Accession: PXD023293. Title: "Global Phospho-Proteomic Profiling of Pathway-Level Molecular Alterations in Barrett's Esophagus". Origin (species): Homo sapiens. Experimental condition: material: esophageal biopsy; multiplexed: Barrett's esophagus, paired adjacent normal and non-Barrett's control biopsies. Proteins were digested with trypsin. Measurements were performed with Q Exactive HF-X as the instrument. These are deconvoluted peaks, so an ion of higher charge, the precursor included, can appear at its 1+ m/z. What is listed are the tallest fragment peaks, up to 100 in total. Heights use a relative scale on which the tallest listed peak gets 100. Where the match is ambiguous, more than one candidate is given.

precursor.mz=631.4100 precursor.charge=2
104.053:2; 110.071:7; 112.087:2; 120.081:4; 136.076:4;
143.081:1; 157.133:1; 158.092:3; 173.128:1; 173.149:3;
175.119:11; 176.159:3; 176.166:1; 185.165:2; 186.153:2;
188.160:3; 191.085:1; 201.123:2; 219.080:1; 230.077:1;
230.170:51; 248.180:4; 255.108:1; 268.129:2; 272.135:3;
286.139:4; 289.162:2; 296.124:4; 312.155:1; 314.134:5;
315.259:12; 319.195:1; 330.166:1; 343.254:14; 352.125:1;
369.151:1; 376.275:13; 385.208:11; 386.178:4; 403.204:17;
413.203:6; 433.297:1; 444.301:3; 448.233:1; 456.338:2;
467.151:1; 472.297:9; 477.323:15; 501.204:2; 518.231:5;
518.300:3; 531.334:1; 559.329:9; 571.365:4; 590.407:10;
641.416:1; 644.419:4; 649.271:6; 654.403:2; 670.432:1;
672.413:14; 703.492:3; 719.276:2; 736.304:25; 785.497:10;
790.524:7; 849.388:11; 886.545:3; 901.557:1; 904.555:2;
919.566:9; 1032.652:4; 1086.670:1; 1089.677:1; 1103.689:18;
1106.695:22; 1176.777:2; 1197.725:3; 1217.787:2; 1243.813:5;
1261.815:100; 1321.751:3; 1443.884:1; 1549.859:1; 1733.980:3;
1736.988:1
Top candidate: (+229.16)-IESLITK(+229.16)
Assignment confidence: 0.99
Mods: a TMT 6/10/11-plex tag on the N-terminus and a TMT 6/10/11-plex tag on K7; Formula: C52[13C]8H106N10[15N]2O16; Monoisotopic mass: 1260.8059 Da; Matched intensity: 53%; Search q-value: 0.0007; Measured neutral mass: 1260.805 Da
Fragment annotation:
230.170 → tag ion
312.155 → internal ESL-H2O
315.259 → a_1
330.166 → internal ESL
343.254 → b_1
376.275 → y_1
444.301 → a_2
472.297 → b_2
477.323 → y_2
531.334 → a_3
559.329 → b_3
590.407 → y_3
644.419 → a_4
654.403 → b_4-H2O
672.413 → b_4
703.492 → y_4
785.497 → b_5
790.524 → y_5
886.545 → b_6
901.557 → y_6-H2O
919.566 → y_6
1261.815 → prec